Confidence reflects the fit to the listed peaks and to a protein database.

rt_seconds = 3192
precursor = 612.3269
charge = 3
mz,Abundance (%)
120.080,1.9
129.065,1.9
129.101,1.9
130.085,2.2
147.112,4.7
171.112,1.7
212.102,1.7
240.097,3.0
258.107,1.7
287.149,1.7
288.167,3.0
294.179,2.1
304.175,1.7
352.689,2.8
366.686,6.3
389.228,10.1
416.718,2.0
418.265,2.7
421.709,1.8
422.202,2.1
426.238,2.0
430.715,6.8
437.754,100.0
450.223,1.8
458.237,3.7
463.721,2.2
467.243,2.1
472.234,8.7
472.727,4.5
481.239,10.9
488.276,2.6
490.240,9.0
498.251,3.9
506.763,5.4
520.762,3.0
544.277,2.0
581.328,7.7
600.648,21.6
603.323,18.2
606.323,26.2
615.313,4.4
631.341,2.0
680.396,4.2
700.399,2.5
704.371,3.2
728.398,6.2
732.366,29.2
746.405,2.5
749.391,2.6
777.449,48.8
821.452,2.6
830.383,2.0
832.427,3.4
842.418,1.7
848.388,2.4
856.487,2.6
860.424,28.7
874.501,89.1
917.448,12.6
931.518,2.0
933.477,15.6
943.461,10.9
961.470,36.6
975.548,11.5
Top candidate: FRGEIEQTPPVYSALK, high, 99%
Modifications: none
Theoretical neutral mass: 1833.9625 Da
Precursor error: -2.0 ppm
Intensity explained: 85%
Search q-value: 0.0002
Observed mass: 1833.959 Da
Stretches of unproven order: F1-R2, G3-E4, S13-L15
Identified fragments:
immonium F: 120.08
y_1-H2O: 129.10
y_1-NH3: 130.09
y_1: 147.11
int(EQ-H2O): 240.10
int(EQ): 258.11
b_2-NH3: 287.15
int(PPV): 294.18
b_2: 304.18
b_6++: 366.69
y_7++: 389.23
y_4: 418.27
b_7-H2O++: 421.71
b_7-NH3++: 422.20
b_7++: 430.72
y_8++: 437.75
b_4-H2O: 472.23
b_8-NH3++: 472.73
b_8++: 481.24
y_9++: 488.28
b_4: 490.24
b_9-H2O++: 520.76
int(PPVYS): 544.28
y_5: 581.33
b_5: 603.32
p-H2O+++: 606.32
int(PPVYSA): 615.31
int(PVYSAL): 631.34
y_6: 680.40
a_6: 704.37
b_6: 732.37
y_7: 777.45
a_7: 832.43
b_7-H2O: 842.42
y_8-H2O: 856.49
b_7: 860.42
y_8: 874.50
a_8: 933.48
b_8-H2O: 943.46
b_8: 961.47
y_9: 975.55

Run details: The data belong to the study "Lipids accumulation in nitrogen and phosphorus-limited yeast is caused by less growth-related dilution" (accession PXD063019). Species in the dataset: Yarrowia lipolytica and Rhodotorula toruloides. Experimental condition: strain: IFO0880; material: cells; method: label-free data-dependent acquisition, Orbitrap Fusion Lumos. The protein sample was treated with trypsin for digestion. Peptide fragmentation: HCD.